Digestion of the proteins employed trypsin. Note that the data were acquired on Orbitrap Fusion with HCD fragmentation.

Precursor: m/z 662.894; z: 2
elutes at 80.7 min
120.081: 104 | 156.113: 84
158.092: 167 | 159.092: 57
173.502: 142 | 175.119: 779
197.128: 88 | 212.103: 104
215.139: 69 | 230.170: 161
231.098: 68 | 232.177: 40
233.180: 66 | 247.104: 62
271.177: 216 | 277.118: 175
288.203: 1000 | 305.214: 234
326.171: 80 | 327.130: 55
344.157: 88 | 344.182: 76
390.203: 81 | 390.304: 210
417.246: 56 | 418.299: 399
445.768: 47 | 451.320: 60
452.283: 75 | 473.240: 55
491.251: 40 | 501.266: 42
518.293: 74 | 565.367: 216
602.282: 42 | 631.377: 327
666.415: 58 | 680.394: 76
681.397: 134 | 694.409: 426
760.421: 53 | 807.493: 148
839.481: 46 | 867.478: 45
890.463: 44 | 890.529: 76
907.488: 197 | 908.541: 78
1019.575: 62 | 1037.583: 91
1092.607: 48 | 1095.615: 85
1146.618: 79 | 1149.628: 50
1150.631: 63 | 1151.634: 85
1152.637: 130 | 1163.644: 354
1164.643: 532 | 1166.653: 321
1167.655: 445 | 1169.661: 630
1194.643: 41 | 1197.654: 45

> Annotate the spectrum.
120.081,Imm-F
158.092,y1-NH3
175.119,y1
197.128,int(LT-H2O)
215.139,int(LT)
231.098,int(TE)
271.177,y2-NH3
277.118,int(FE)
288.203,y2
305.214,intact tag
326.171,int(ELT-H2O)
344.182,int(ELT)
390.203,int(FEL)
390.304,a1
417.246,y3
418.299,b1
491.251,int(FELT)
501.266,y4-NH3
518.293,y4
565.367,b2
631.377,y5
666.415,a3
694.409,b3
760.421,y6
807.493,b4
890.463,y7-NH3
890.529,b5-H2O
907.488,y7
908.541,b5
1019.575,b6-H2O
1037.583,b6

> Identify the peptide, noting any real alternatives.
[TMTpro]-IFELTELR, probability 99%

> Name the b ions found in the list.
b1, b2, b3, b4, b5 and b6.

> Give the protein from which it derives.
Homer protein homolog 1 (Homer1, Q9Z214), residues 349 to 356.

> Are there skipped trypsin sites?
None.

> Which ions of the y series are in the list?
y1, y2, y3, y4, y5, y6 and y7.